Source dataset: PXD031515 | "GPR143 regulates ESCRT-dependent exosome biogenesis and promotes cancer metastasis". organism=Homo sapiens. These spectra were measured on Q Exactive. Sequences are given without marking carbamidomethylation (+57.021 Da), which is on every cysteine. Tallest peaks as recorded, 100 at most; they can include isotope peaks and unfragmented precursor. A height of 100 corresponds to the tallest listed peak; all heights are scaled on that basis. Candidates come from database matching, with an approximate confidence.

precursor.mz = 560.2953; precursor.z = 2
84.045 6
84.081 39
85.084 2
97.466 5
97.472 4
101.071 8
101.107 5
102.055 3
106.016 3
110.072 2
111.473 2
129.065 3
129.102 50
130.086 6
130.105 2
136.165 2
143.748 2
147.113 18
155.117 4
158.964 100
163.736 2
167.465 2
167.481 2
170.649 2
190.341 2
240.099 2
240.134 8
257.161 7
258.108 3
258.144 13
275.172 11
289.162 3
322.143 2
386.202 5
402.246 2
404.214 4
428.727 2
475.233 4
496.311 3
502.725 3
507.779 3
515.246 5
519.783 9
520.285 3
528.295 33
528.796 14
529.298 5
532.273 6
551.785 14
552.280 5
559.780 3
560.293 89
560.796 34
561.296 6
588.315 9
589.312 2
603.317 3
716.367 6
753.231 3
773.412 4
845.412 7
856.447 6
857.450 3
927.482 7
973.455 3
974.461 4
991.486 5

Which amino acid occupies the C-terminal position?
Lysine (K).

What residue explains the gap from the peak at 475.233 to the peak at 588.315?
The step is 113.082; leucine or isoleucine (L/I) has residue mass 113.084 and matches it.

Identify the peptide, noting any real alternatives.
KAM[Oxidation]QIQEQK
Match confidence: probable, 90%
Alternatives: nothing close

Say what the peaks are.
84.045: imm E-H2O; 84.081: imm K-NH3; 85.084: imm K-NH3 13C; 101.071: imm Q; 101.107: a1; 102.055: imm E; 129.102: y1-H2O; 130.086: y1-NH3; 130.105: y1-H2O 13C; 147.113: y1; 257.161: y2-H2O; 258.144: y2-NH3; 275.172: y2; 386.202: y3-H2O; 404.214: y3; 475.233: b4; 515.246: y4-NH3; 528.295: parent-CH4SO++; 528.796: parent-CH4SO++ 13C; 529.298: parent-CH4SO++ 13C2; 532.273: y4; 551.785: parent-NH3++; 552.280: parent-NH3++ 13C; 560.293: parent++; 560.796: parent++ 13C; 561.296: parent++ 13C2; 588.315: b5; 589.312: b5 13C; 716.367: b6; 773.412: y6; 845.412: b7; 856.447: y7-CH4SO; 857.450: y7-CH4SO 13C; 927.482: y8-CH4SO; 974.461: y8-NH3; 991.486: y8

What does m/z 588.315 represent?
The signal at m/z 588.315 is annotated b5: the first 5 residues (KAMQI), charge 1+.

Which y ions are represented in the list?
y1, y2, y3, y4, y6 and y8.

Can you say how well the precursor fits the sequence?
The calculated value is m/z 560.2950, and the resulting error is +0.6 ppm.